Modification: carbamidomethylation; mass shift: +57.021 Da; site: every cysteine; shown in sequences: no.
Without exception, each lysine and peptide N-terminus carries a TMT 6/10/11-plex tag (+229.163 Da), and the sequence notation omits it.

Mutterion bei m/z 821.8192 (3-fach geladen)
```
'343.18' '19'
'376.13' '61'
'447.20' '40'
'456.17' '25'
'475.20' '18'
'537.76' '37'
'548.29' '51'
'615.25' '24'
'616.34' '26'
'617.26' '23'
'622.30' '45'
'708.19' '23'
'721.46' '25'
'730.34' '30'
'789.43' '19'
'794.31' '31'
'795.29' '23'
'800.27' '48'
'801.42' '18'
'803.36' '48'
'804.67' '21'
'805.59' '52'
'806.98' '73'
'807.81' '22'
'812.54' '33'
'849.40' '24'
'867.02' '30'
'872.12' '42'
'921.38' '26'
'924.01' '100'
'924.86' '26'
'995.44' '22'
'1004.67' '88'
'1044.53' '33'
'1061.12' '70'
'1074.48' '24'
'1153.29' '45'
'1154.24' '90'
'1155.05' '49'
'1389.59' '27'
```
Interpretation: ILPSYRDTITPQQVFVK
How sure: almost certain
Chemical formula: C109[13C]8H189N25[15N]2O30 | Theoretical neutral mass: 2462.4303 Da | Mass error: +2.2 ppm | Bonds covered: 8 of 16 | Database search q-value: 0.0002 | Species: Homo sapiens | Order taken from the database: P3-Y5, R6-Q12
Fragment ions: 343.18 b1, 376.13 y1, 456.17 b2, 475.20 y2, 537.76 b7++ or y7++, 622.30 y3, 721.46 y4, 803.36 b5, 849.40 y5, 872.12 b13++, 921.38 b14++, 995.44 b15++ or y15-H2O++, 1004.67 y15++, 1044.53 b16++, 1061.12 y16++, 1074.48 y7 or b7, 1389.59 b10 or y10

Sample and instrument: The biological source of the sample is Homo sapiens. Experimental condition: material: cultured cells (cell lysate); medium: RPMI with 10% FBS. Digestion enzyme: trypsin. Data were collected with CID fragmentation on Orbitrap Fusion Lumos. Expect fragment mass errors of up to 0.5 m/z.